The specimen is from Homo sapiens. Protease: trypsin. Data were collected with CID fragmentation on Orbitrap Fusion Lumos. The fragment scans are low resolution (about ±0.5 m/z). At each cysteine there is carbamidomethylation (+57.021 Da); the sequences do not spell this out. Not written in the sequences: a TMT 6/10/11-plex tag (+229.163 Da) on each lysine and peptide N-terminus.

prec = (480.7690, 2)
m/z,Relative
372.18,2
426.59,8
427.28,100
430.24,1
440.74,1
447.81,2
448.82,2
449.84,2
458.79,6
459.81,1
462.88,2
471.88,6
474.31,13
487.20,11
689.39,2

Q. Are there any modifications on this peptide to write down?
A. Nope.

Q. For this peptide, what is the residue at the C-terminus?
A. R = arginine.

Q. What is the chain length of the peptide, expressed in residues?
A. Number of residues: 7.

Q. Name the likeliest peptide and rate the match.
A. AADTTPR [firm]

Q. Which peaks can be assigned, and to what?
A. {"471.88": "precursor-H2O++", "474.31": "y4", "487.20": "b3", "689.39": "b5"}